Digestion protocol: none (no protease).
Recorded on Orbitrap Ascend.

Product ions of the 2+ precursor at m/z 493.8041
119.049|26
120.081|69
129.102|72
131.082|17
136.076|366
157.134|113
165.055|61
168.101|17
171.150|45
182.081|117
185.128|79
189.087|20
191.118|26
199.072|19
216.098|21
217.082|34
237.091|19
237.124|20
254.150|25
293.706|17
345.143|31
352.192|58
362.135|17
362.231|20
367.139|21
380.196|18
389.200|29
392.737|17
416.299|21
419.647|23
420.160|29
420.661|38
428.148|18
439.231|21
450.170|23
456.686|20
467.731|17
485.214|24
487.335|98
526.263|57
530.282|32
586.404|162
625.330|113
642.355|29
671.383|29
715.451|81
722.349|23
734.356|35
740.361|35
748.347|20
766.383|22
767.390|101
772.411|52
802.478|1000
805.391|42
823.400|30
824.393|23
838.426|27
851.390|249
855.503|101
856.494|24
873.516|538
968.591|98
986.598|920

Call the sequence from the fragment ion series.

The neutral mass calculated from the precursor m/z 493.8041 and charge 2+ is 985.594 Da.

y series read C-terminus first; origin at water plus a proton (19.018):
y? 416.299: +397.281 = an unresolved gap
y? 487.335: +71.036 = A
y? 586.404: +99.069 = V
y? 715.451: +129.047 = E
y? 802.478: +87.027 = S
y? 873.516: +71.038 = A
Taking the last y ion from MH+ leaves 113.08 = L/I

From a start of one proton (1.007), the b ions read from the N-terminal end:
b2 185.128: +184.121 = tentatively A + L/I, order unknown
b? 855.503: +670.375 = an unresolved gap
End of the b ladder to MH+ - H2O: 113.09 = L/I

Across the two ladders, b 855.503 to the complement of y 416.299: 284.19 = tentatively K + R, order unknown

Together the steps give LASEVA{284.19}L, with each open stretch written as its mass. I and L are not distinguished.

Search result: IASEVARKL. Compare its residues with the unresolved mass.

Gap 284.19 -> RK (284.196)
Whole peptide: calculated 985.592 Da, measured 985.594.

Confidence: 99%
Matched peaks:
a2+	157.134
b2+	185.128
internal-SE-CO	189.087
internal-SE-H2O	199.072
internal-SE	217.082
b3-H2O+	254.150
y5++	293.706
y7-H2O++	392.737
y3+	416.299
y4+	487.335
y5+	586.404
y6+	715.451
y7+	802.478
b8+	855.503
y8-NH3+	856.494
y8+	873.516
precursor+	986.598